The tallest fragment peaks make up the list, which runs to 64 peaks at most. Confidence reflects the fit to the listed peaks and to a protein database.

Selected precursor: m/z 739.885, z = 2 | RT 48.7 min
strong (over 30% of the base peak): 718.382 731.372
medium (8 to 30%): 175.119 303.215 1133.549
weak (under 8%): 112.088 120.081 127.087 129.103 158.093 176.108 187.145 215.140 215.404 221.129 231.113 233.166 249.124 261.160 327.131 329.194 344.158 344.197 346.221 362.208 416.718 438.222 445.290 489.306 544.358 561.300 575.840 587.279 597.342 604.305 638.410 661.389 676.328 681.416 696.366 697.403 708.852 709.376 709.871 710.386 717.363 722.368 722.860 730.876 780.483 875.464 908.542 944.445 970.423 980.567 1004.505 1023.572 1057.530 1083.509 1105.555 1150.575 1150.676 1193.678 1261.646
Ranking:
1. FTLLERDEEK(carb)R - probable
Elemental formula: C63H103N19O22 | Share of listed intensity explained: 37% | Bond coverage: 7 of 10 | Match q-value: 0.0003 | Measured neutral mass: 1477.755 Da
Annotation:
Imm-R-NH3 112.088
Imm-F 120.081
y1-NH3 158.093
y1 175.119
a2 221.129
b2-H2O 231.113
b2 249.124
y2-NH3 329.194
b3-H2O 344.197
y2 346.221
b3 362.208
y6 2+ 438.222
y4-NH3 587.279
y4 604.305
p-H2O 2+ 730.876
p-NH3 2+ 731.372
b7 875.464
b8 1004.505
a9 1105.555
b9 1133.549

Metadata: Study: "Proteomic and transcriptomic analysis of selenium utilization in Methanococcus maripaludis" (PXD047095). The analysed material came from Methanococcus maripaludis. Digest: trypsin. The fragmentation method was HCD, and the measurements were made on Q Exactive.